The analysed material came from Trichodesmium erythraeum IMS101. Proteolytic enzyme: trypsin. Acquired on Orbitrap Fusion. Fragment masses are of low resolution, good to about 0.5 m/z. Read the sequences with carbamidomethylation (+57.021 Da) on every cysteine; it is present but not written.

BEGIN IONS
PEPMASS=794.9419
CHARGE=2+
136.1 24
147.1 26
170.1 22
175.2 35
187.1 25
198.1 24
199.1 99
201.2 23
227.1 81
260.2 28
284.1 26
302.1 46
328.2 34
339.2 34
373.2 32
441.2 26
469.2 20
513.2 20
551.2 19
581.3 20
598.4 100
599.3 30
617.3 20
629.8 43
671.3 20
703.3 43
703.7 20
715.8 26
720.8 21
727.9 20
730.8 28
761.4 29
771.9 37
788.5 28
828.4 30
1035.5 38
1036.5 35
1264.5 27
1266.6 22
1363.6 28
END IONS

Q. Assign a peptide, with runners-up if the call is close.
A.
- ILVDICNYPIQIK: secure

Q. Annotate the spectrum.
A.
136.1	Imm-Y
147.1	y1
199.1	a2
227.1	b2
260.2	y2
441.2	b4
581.3	y5-NH3
598.4	y5
599.3	y5 M+1
761.4	y6
828.4	b7
1035.5	y8

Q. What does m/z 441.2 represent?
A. You are looking at b4 at m/z 441.2, which corresponds to the first 4 residues (ILVD), charge 1+.